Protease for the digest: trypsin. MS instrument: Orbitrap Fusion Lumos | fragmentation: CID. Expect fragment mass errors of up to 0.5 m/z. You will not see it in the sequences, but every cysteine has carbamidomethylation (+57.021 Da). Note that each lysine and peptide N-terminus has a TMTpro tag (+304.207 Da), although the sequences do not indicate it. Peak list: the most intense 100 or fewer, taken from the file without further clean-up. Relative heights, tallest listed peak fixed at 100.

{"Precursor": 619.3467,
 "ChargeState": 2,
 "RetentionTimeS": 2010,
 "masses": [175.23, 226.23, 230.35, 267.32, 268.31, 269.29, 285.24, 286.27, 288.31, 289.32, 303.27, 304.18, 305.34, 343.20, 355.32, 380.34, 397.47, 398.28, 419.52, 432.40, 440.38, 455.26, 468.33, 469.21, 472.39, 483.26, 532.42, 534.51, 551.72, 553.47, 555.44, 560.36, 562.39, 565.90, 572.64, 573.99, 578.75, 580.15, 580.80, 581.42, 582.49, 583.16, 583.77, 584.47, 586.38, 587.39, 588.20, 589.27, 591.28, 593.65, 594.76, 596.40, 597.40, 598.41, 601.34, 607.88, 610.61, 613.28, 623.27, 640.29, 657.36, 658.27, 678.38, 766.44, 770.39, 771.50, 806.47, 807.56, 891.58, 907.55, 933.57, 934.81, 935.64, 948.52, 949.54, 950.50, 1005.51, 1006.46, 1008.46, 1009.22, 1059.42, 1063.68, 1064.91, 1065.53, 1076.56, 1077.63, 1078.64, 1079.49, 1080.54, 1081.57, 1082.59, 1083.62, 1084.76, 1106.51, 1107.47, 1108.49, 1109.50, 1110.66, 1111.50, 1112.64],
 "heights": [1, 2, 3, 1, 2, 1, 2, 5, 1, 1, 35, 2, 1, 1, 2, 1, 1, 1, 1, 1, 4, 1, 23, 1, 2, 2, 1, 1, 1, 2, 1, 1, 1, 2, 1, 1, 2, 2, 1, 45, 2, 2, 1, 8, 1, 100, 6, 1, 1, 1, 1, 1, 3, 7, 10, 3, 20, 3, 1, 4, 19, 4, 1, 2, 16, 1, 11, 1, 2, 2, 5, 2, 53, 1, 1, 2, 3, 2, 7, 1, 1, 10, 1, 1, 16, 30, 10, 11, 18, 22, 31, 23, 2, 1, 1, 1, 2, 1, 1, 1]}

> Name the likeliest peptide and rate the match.
YLPQEQR
Conf.: confident

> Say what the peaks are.
935.64 (b5) | 581.42 (b2) | 303.27 (y2) | 468.33 (b1) | 610.61 (prec-H2O++) | 657.36 (y5) | 770.39 (y6) | 806.47 (b4) | 1063.68 (b6) | 286.27 (y2-NH3) | 640.29 (y5-NH3) | 658.27 (y5 isotope) | 440.38 (a1) | 553.47 (a2) | 582.49 (b2 isotope) | 469.21 (b1 isotope) | 771.50 (y6 isotope) | 807.56 (b4 isotope)

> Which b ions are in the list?
b1, b2, b4, b5 and b6.

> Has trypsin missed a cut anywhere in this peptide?
Missed cleavages: none.

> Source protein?
Wings apart-like protein homolog (WAPL, Q7Z5K2), residues 971 to 977.

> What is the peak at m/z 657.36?
Peak at m/z 657.36, assigned y5: the last 5 residues (PQEQR), charge 1+.